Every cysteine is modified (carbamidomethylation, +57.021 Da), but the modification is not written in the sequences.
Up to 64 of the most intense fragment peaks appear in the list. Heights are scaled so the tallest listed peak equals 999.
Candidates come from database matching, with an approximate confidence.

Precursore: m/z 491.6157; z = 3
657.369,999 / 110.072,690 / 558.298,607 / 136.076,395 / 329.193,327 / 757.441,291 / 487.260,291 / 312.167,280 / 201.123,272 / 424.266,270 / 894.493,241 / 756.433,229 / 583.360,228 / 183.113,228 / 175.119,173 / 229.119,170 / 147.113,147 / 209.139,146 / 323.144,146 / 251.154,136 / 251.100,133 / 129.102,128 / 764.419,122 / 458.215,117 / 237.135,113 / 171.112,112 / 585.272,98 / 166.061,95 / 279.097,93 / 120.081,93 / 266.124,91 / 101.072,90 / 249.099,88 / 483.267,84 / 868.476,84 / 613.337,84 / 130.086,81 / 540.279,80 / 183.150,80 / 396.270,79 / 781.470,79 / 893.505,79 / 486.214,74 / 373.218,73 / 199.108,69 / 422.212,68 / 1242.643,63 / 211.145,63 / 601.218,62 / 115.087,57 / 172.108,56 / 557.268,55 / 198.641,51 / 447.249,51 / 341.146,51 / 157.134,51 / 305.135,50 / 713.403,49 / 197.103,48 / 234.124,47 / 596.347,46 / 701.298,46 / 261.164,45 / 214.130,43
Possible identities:
  GRPLPQDLLHQAK, 0.99
Monoisotopic mass: 1471.8259 Da | Error: -0.5 ppm | Share of listed intensity explained: 21% | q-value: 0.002 | From protein: Multifunctional protein CAD (Cad, A0A8I5ZMM2) | Species: Rattus norvegicus | Neutral mass: 1471.825 Da | Residues whose order the peaks leave open: G1-R2, P3-L4, Q6-L8, H10-A12
Identified fragments: y1 = 147.11, y4 = 483.27, y5 = 596.35, b2 = 214.13, b4 = 424.27, b5++ = 261.16, y1-H2O = 129.10, y1-NH3 = 130.09, y2-NH3 = 201.12, b2-NH3 = 197.10, a4 = 396.27, imm Q = 101.07, imm H = 110.07

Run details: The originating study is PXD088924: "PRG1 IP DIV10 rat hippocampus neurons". This one is from Rattus norvegicus. Conditions of this sample: material: primary hippocampal neurons, immunoprecipitate; time: 10 days in vitro. The digest was prepared with trypsin. The instrument was Q Exactive HF-X. Multiply charged fragments may be listed at their singly charged m/z, since the data were charge-deconvoluted.